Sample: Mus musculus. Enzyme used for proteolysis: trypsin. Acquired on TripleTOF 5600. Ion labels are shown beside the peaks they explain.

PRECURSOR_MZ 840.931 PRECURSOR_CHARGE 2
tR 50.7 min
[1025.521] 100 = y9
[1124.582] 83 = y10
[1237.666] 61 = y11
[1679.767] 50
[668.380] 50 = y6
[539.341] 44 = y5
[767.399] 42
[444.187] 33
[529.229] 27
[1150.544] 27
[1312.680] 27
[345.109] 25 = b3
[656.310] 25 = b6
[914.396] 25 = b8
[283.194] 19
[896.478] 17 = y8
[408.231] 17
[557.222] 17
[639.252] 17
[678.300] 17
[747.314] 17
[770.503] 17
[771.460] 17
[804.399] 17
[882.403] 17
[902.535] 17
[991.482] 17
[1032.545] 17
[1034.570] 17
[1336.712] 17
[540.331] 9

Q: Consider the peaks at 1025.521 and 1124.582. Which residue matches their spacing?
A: A gap of 99.061 fits valine (V), residue mass 99.068.

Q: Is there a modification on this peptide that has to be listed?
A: No modifications to list.

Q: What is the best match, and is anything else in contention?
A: DNDVLVEEVEPAPVR - very strong

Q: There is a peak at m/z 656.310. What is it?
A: The peak at m/z 656.310 is b6: the first 6 residues (DNDVLV), charge 1+.

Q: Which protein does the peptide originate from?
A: Bile salt export pump (Abcb11, Q9QY30), residues 728 to 742.

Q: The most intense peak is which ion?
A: What appears at m/z 1025.521 is y9, namely the last 9 residues (EEVEPAPVR), charge 1+.

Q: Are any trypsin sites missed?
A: Count: 0.